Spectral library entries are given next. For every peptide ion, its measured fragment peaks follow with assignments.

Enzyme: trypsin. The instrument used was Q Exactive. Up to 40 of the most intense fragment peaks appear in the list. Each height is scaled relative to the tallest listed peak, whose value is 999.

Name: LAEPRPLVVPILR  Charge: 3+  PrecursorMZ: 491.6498
<pre>
  157.134;408 <a2>
  175.119;325 <y1>
  183.150;58 <internal PL-CO>
  185.129;327 <b2>
  211.144;28 <internal PL>
  249.674;57 <y4++>
  254.162;164 <internal PR>
  498.341;674 <y4>
  563.368;24 <internal PRPLV>
  580.388;999 <y10++>
  597.410;57 <y5>
  635.901;52 <y11-H2O++>
  644.909;153 <y11++>
  680.428;430 <y12++>
  777.462;124 <b7>
  848.534;102 <a8>
  876.531;231 <b8>
  906.614;342 <y8>
</pre>
Estimated probability: 99%

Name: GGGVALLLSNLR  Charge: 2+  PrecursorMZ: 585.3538
<pre>
  133.086;82
  136.075;160
  143.117;90 <internal VA-CO>
  157.133;86 <internal AL-CO>
  171.113;92 <internal VA>
  172.071;85 <b3>
  175.118;560 <y1>
  183.149;76
  185.128;139 <internal AL>
  185.164;232
  199.180;79
  201.123;138 <internal LS>
  213.159;126
  227.102;44
  229.117;74
  243.108;42
  243.144;286
  286.138;38
  288.203;147 <y2>
  314.182;227 <a5>
  342.176;76 <b5>
  410.238;76
  427.263;82
  489.276;425 <y4>
  602.360;676 <y5>
  715.445;914 <y6>
  828.528;666 <y7>
  845.450;78
  899.563;999 <y8>
</pre>
Estimated probability: 99%